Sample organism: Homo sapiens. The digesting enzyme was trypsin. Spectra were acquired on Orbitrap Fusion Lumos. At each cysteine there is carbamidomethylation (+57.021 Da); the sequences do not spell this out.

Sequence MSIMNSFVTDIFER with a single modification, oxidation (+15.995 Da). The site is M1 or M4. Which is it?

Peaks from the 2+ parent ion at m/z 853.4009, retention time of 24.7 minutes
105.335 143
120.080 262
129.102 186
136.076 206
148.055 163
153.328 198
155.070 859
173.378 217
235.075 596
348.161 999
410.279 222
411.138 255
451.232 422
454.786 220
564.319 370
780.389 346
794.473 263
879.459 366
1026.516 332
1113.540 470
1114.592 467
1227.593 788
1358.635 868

It is M1, and not M4, that fits b2 at 235.075, b3 at 348.161 and y11 at 1358.635. The modification is assigned to M1: M[Oxidation]SIMNSFVTDIFER.

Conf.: very strong, 99%
Annotation: 348.161 -> b3, 1358.635 -> y11, 1227.593 -> y10, 235.075 -> b2, 1113.540 -> y9, 451.232 -> y3, 564.319 -> y4, 879.459 -> y7, 780.389 -> y6, 1026.516 -> y8, 120.080 -> Imm-F